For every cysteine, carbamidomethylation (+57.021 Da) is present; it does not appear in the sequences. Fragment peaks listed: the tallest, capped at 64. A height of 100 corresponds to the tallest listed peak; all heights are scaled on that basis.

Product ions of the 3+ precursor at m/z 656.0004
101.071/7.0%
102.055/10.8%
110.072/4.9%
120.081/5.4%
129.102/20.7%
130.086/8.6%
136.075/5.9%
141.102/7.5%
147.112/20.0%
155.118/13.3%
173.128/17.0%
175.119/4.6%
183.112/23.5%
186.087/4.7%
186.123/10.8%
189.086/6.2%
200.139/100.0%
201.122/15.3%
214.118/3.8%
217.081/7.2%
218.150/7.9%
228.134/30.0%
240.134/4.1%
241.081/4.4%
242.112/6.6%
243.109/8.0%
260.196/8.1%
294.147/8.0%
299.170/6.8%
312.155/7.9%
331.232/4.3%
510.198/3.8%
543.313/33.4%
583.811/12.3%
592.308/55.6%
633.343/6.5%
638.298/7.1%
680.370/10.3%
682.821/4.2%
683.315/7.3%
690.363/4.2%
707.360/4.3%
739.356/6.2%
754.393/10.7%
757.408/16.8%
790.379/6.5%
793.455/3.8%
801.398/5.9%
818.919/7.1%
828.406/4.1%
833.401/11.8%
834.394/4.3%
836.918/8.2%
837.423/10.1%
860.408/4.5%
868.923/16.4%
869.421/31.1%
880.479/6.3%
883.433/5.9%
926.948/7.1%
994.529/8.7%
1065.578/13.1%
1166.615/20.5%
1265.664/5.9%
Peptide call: LSEEGANVTANSLHPGEIK (prob. 99%)
PTMs: none
Monoisotopic mass: 1964.9803 Da
Explained intensity: 40%
Bonds covered: 15 of 18
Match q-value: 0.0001
Order not shown by the fragments: G5-A6, P15-E17
Labelled peaks:
  543.313 y5
  183.112 b2-H2O
  129.102 y1-H2O
  1166.615 y11
  147.112 y1
  173.128 a2
  201.122 b2
  1065.578 y10
  583.811 y11^2
  102.055 imm E
  754.393 y15^2
  680.370 y6
  994.529 y9
  130.086 y1-NH3
  260.196 y2
  243.109 int GAN
  312.155 b3-H2O
  818.919 y16^2
  926.948 y18^2
  633.343 y12^2
  880.479 y8
  883.433 y17^2
  1265.664 y12
  110.072 imm H
  690.363 y13^2
  793.455 y7

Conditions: The analysed material came from Marchantia polymorpha. Sample details: run type: fraction series; material: thallus with rhizoids; pooled conditions: Tak-1, Tak-2, Mpfer-1, Mpmri-1; extract: strong cation exchange fractionation; fraction: SCX fraction 7. The digest was prepared with trypsin. The spectra come from Q Exactive Plus, and fragmentation was by HCD.